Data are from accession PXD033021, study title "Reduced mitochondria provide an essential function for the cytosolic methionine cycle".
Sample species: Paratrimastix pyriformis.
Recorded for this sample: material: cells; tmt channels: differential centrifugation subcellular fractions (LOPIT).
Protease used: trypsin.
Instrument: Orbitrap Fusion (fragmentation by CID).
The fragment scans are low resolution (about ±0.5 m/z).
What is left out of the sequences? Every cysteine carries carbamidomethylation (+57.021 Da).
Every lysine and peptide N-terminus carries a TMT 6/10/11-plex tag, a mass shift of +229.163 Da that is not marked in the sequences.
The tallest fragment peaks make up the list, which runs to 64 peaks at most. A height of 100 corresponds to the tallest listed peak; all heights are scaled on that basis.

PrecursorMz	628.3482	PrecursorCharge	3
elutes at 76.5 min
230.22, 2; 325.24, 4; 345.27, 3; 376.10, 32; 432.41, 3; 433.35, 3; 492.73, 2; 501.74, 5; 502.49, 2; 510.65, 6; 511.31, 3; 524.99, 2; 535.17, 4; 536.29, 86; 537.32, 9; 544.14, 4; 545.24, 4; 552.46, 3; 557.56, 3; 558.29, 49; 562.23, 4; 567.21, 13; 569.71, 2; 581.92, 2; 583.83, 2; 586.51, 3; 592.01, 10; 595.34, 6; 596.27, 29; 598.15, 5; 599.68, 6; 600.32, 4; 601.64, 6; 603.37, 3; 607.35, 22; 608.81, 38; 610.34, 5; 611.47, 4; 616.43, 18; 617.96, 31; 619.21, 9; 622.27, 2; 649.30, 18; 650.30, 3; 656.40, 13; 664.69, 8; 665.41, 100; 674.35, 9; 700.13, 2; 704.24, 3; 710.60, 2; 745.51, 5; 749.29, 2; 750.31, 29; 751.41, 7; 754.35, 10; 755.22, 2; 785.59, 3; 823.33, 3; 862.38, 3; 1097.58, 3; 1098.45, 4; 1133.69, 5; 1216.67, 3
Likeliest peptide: QSGTTGTGTITLCK
Certainty: 99%
Modifications: only the fixed ones
Formula: C73[13C]8H141N19[15N]2O27S
Calculated mass: 1882.0236 Da
Precursor error: -0.4 ppm
Matched intensity: 66%
Backbone bonds with an ion: 8 of 13
Source protein: DNA polymerase alpha subunit B (PAPYR_1453, A0ABQ8UTE1)
Taxon: Paratrimastix pyriformis
Measured neutral mass: 1882.023 Da
Labelled peaks:
- 376.10: y1
- 510.65: b9²⁺
- 536.29: y2
- 537.32: y2 iso1
- 558.29: b10-H2O²⁺
- 567.21: b10²⁺
- 603.37: b4
- 608.81: b11-H2O²⁺
- 617.96: b11²⁺
- 649.30: y3
- 650.30: y3 iso1
- 665.41: b12-H2O²⁺
- 674.35: b12²⁺
- 704.24: b5
- 750.31: y4
- 751.41: y4 iso1
- 754.35: b13²⁺ or y13-H2O²⁺
- 862.38: b7
- 1133.69: b10